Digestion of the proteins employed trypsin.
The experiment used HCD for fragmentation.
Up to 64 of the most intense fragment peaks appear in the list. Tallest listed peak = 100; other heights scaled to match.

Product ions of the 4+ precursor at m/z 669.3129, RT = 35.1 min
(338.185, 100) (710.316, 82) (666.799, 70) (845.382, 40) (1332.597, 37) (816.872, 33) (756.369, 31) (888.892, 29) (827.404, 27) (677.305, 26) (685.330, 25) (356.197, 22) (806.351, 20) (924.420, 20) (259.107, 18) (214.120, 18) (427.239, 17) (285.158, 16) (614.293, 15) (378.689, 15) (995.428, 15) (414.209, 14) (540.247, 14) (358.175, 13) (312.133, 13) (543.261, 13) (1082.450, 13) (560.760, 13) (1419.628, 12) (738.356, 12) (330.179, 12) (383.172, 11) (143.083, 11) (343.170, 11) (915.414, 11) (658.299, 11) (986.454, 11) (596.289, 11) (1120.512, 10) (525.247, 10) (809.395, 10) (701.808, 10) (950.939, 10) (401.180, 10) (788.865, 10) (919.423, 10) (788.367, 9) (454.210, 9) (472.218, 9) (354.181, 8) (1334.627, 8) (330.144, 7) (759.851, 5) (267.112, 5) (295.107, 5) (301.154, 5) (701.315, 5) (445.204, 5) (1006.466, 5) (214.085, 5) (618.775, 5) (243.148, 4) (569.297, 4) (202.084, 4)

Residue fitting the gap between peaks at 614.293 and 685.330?
The match is alanine (A): gap 71.037, residue mass 71.037.

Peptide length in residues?
The peptide has 30 residues.

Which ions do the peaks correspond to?
m/z 338.185: y2
m/z 540.247: y4
m/z 677.305: y5
m/z 806.351: y6
m/z 919.423: y7
m/z 1006.466: y8
m/z 1120.512: y9
m/z 560.760: y9²⁺
m/z 1332.597: y11
m/z 666.799: y11²⁺
m/z 1419.628: y12
m/z 710.316: y12²⁺
m/z 759.851: y13²⁺
m/z 788.367: y14²⁺
m/z 816.872: y15²⁺
m/z 845.382: y16²⁺
m/z 888.892: y17²⁺
m/z 924.420: y18²⁺
m/z 259.107: b4
m/z 330.144: b5
m/z 401.180: b6
m/z 472.218: b7
m/z 543.261: b8
m/z 614.293: b9
m/z 685.330: b10
m/z 756.369: b11
m/z 827.404: b12
m/z 701.315: y12-H2O²⁺
m/z 701.808: y12-NH3²⁺
m/z 915.414: y18-H2O²⁺
m/z 950.939: y19-H2O²⁺
m/z 986.454: y20-H2O²⁺
m/z 312.133: b5-H2O
m/z 383.172: b6-H2O
m/z 454.210: b7-H2O
m/z 525.247: b8-H2O
m/z 596.289: b9-H2O
m/z 738.356: b11-H2O
m/z 809.395: b12-H2O
m/z 143.083: AA internal
m/z 202.084: NS internal
m/z 214.120: AAA internal
m/z 267.112: EH internal
m/z 285.158: AAAA internal
m/z 301.154: SAAA internal
m/z 788.865: y14²⁺+i

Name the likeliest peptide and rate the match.
GGGSAAAAAAAAASGGGVSPDNSIEHSDYR
Certainty: 0.99

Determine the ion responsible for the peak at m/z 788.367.
m/z 788.367 is labelled y14²⁺, which refers to the last 14 residues (GVSPDNSIEHSDYR), charge 2+.

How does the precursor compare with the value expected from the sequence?
The computed m/z is 669.3077; the error is therefore +7.8 ppm.

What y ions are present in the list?
y2, y4, y5, y6, y7, y8, y9, y11, y12, y13, y14, y15, y16, y17 and y18.

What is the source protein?
Pre-B-cell leukemia transcription factor 2 (PBX2, P40425), residues 133 to 162.